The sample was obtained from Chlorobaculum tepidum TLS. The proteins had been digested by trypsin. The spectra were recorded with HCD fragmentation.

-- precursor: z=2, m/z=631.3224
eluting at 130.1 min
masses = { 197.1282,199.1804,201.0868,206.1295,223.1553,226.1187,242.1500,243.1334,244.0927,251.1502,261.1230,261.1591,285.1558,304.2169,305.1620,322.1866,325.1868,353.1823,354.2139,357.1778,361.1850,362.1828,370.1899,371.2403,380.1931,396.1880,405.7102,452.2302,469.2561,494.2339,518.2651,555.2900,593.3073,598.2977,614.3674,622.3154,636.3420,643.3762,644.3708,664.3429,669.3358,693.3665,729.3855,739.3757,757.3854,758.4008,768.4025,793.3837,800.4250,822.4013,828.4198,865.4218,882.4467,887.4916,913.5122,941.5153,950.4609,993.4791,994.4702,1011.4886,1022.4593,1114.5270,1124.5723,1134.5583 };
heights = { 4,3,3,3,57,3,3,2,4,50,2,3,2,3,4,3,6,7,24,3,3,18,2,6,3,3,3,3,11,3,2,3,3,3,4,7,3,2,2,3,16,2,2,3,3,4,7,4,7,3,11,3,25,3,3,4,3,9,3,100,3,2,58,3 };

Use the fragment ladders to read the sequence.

Precursor m/z 631.3224 at 2+ works out to 1260.630 Da neutral mass.

y series, reading in from the C-terminus, initial value water plus a proton (19.018):
y2 322.1866: +303.1688 = possibly F + R (order not shown)
y3 469.2561: +147.0695 = F
y4 598.2977: +129.0416 = E
y5 669.3358: +71.0381 = A
y6 768.4025: +99.0667 = V
y7 882.4467: +114.0442 = N
y8 1011.4886: +129.0419 = E
y9 1124.5723: +113.0837 = L/I
Delta (MH+ - last y): 137.07 = H

b ladder (N-terminus first), start = proton (1.007):
b2 251.1502: +250.1429 = possibly H + L/I (order not shown)
b3 380.1931: +129.0429 = E
b4 494.2339: +114.0408 = N
b5 593.3073: +99.0734 = V
b6 664.3429: +71.0356 = A
b7 793.3837: +129.0408 = E
Beyond the last b ion, up to the whole peptide (MH+, less water): 450.24 = a gap, left open

These steps get as far as HLENVAEF[gap 303.1688], leaving the gaps open. L is written for L/I.

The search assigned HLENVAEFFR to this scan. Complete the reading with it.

303.1688 Da is FR, whose residues add up to 303.170.
Peptide mass: 1260.625 Da (calculated).

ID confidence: very high
Labelled peaks:
int AE	201.09
a_2	223.16
int LE	243.13
int EN	244.09
b_2	251.15
int NVA	285.16
y_2-NH3	305.16
y_2	322.19
int LEN	357.18
b_3-H2O	362.18
b_3	380.19
y_3-NH3	452.23
y_3	469.26
b_4	494.23
b_5	593.31
y_4	598.30
prec-H2O 2+	622.32
b_6	664.34
y_5	669.34
y_6	768.40
b_7	793.38
y_7-NH3	865.42
y_7	882.45
y_8-H2O	993.48
y_8-NH3	994.47
y_8	1011.49
y_9	1124.57
Further peaks fit a co-eluting peptide: RPSDVTTAIQDATGM[+15.9949]ALK (3+), giving b_5 555.29, y_6 636.34, b_7 757.39, y_8 822.40, b_8 828.42, y_9 950.46